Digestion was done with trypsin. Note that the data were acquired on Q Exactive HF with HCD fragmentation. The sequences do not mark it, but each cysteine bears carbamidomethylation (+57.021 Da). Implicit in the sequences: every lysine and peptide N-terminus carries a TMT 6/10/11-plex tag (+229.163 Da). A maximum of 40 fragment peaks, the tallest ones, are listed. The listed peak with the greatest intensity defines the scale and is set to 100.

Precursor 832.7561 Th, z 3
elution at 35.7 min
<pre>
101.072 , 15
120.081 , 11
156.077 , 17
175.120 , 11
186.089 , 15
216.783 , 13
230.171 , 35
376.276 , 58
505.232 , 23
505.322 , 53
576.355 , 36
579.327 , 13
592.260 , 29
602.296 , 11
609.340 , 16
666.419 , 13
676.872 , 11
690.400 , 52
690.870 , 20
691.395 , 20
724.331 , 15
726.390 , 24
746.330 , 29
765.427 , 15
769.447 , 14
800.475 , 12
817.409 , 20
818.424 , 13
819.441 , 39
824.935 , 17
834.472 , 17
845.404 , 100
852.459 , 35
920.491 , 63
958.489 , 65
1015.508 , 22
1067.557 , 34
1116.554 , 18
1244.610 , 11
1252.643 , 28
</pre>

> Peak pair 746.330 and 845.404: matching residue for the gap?
Observed difference: 99.074. Matching residue: valine (V). Residue mass: 99.068.

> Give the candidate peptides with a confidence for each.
{"CDSPGVLGTQGQFTENAEK": 0.99}

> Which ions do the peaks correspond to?
101.072  imm(Q)
120.081  imm(F)
186.089  int QG
230.171  whole tag
376.276  y1
505.232  b2
505.322  y2
576.355  y3
592.260  b3
690.400  y4
746.330  b5
817.409  a6
819.441  y5
845.404  b6
920.491  y6
958.489  b7
1015.508  b8
1067.557  y7
1116.554  b9
1244.610  b10
1252.643  y9

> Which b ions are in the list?
b2, b3, b5, b6, b7, b8, b9 and b10.

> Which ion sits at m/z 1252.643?
m/z 1252.643 is assigned as y9, that is, the last 9 residues (GQFTENAEK), charge 1+.